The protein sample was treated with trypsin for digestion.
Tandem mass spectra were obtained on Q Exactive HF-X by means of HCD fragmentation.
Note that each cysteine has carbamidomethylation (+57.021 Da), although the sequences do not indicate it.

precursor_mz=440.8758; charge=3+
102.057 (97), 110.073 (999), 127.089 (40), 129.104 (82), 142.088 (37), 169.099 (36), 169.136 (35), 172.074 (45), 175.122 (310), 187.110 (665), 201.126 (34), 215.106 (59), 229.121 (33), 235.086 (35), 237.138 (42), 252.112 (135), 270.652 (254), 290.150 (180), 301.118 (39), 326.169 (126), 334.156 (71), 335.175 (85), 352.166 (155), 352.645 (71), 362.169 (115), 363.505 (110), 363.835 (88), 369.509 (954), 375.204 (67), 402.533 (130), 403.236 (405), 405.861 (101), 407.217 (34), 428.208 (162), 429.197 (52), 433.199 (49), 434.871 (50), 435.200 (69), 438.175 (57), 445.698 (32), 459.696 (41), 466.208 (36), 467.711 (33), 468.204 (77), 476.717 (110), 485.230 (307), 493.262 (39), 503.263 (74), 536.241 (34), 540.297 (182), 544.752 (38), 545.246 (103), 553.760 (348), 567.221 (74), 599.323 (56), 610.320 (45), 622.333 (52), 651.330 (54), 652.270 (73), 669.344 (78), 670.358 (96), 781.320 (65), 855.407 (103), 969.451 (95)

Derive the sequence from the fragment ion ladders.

Precursor (3+) at m/z 440.8758: neutral mass 1319.606 Da.

The y-ion series, read from the C-terminus, with a start of 19.018 (water plus a proton):
y1 175.122: +156.104 = R
y2 290.150: +115.028 = D
y3 403.236: +113.086 = L/I
y4 540.297: +137.061 = H
y5 669.344: +129.047 = E
y? 855.407: +186.063 = possibly W, or A + D, or E + G
y? 969.451: +114.044 = N
Remainder from the last y ion to MH+: 351.16 = a gap (residues unknown)

The b-ion series, read from the N-terminus, with a start of 1.007 (one proton):
b2 215.106: +214.099 = possibly D + V
b3 352.166: +137.060 = H
b4 466.208: +114.042 = N
b? 781.320: +315.112 = possibly E + W

Reading, N- to C-terminus: <gap 214.099>HN<gap 186.063>EHLDR (unresolved stretches are given as masses). Each L may be isoleucine.

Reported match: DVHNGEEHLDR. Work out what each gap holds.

214.099 = DV (calculated 214.095)
186.063 = GE (calculated 186.064)
Total: 1319.585 Da calculated, 1319.606 Da from the precursor.

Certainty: 0.99
Fragment ions: y1 (175.122), y2 (290.150), y3 (403.236), y4 (540.297), y4^2+ (270.652), y5 (669.344), y5^2+ (335.175), y7 (855.407), y7^2+ (428.208), y8 (969.451), y8^2+ (485.230), y9^2+ (553.760), y9^3+ (369.509), y10^3+ (402.533), b2 (215.106), b3 (352.166), b4 (466.208), b7 (781.320), b8^2+ (459.696), y5-18 (651.330), y5-18^2+ (326.169), y8-17^2+ (476.717), y9-18^2+ (544.752), y9-17^2+ (545.246), b3-18 (334.156), a2 (187.110), p-18^3+ (434.871), p-17^3+ (435.200), int(NG) (172.074), int(LD-28) (201.126), int(LD) (229.121), int(VH) (237.138), int(HN) (252.112), int(NGE) (301.118), imm(E) (102.057), imm(H) (110.073)